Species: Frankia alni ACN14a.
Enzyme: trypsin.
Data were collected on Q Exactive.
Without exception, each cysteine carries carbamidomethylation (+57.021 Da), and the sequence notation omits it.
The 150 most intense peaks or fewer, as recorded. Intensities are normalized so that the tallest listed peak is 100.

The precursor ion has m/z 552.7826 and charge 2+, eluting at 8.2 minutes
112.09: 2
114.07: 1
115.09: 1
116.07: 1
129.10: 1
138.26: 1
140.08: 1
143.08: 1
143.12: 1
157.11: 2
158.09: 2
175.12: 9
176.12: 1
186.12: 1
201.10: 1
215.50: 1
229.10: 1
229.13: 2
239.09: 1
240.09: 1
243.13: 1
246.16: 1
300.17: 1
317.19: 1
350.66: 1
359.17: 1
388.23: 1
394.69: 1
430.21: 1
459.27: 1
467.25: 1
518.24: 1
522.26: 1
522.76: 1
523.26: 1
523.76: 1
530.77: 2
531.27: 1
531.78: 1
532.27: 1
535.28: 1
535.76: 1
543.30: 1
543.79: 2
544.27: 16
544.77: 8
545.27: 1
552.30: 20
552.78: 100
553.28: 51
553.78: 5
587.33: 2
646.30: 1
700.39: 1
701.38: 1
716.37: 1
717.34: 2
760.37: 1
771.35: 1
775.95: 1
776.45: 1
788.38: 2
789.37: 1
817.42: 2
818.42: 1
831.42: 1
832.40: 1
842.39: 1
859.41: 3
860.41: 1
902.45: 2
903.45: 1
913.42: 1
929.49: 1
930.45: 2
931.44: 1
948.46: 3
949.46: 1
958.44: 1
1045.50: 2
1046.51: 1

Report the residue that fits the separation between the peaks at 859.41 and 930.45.
The peaks are 71.04 apart, matching alanine (A) with residue mass 71.04.

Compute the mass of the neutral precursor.
In daltons, 1103.551, from (m/z − 1.00728) × 2.

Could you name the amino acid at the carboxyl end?
The residue is arginine (R).

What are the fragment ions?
{"112.09": "R-NH3 immonium", "115.09": "internal-AA-CO", "143.08": "internal-AA", "157.11": "y1-H2O", "158.09": "y1-NH3", "175.12": "y1", "176.12": "y1 iso1", "229.13": "y2-NH3", "246.16": "y2", "300.17": "y3-NH3", "317.19": "y3", "350.66": "b6-NH3 2+", "359.17": "b6 2+", "388.23": "y4", "394.69": "b7 2+", "430.21": "b8 2+", "459.27": "y5", "518.24": "b4", "544.27": "parent-NH3 2+", "544.77": "parent-NH3 2+ iso1", "545.27": "parent-NH3 2+ iso2", "552.78": "parent 2+", "553.28": "parent 2+ iso1", "553.78": "parent 2+ iso2", "587.33": "y6", "646.30": "b5", "716.37": "y7", "717.34": "b6", "760.37": "a7", "771.35": "b7-NH3", "788.38": "b7", "817.42": "y8", "818.42": "y8 iso1", "831.42": "a8", "842.39": "b8-NH3", "859.41": "b8", "860.41": "b8 iso1", "902.45": "a9", "903.45": "a9 iso1", "913.42": "b9-NH3", "930.45": "b9", "931.44": "y9-NH3", "948.46": "y9", "949.46": "y9 iso1"}

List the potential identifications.
RMTEQAAAAR - secure, 99%

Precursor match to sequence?
A theoretical m/z of 552.7826 puts the error at +0.1 ppm.

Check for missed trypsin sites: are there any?
Cleavage did not occur after R1; the total is 1.

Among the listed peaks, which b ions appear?
b4, b5, b6, b7, b8 and b9.

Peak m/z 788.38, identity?
m/z: 788.38 | Ion: b7 | Description: the first 7 residues (RMTEQAA), charge 1+